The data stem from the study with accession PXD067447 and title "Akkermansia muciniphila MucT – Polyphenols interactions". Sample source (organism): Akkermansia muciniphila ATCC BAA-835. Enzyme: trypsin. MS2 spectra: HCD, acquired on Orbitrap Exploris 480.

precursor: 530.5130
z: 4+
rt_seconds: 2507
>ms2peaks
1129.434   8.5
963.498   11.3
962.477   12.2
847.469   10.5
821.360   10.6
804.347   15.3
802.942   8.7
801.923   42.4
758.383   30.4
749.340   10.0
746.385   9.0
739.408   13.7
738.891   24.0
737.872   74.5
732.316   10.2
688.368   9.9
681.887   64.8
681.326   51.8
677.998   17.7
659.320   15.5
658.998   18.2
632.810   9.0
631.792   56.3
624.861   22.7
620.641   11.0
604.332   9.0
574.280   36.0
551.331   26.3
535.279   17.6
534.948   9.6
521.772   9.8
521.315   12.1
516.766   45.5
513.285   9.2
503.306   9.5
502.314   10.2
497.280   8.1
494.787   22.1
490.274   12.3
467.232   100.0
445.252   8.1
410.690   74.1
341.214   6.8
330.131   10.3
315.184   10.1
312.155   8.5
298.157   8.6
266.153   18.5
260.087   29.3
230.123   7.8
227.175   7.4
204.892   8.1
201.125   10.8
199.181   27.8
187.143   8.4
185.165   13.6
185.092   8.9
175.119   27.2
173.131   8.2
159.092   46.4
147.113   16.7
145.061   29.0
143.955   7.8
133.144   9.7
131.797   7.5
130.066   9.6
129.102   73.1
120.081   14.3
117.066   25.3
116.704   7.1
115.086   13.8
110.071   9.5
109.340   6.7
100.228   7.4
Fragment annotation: 117.066 is a2 | 145.061 is b2 | 159.092 is imm(W) | 175.119 is y1 | 260.087 is b3 | 266.153 is y4++ | 315.184 is int(WK) | 330.131 is int(VDD) | 410.690 is y7++ | 467.232 is y8++ | 513.285 is y4-H2O | 516.766 is y9++ | 534.948 is y14+++ | 535.279 is y14+++ M+1 | 574.280 is y10++ | 631.792 is y11++ | 658.998 is y17+++ | 677.998 is y18+++ | 681.326 is y12++ | 732.316 is y6-NH3 | 737.872 is y13++ | 749.340 is y6 | 758.383 is b7 | 801.923 is y14++
Peptide call: SGDAWKLVDDVLACDEARR 99%
Mods: none; Formula: C89H143N27O31S; Monoisotopic mass: 2118.0164 Da; Error: +3.1 ppm; Share of listed intensity explained: 54%; Bond coverage: 14 of 18; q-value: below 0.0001; Protein match: Serine--tRNA ligase (serS, B2UPP6); Protein's organism: Akkermansia muciniphila; Observed mass: 2118.023 Da; Order taken from the database: A4-W5, C14-D15, E16-R18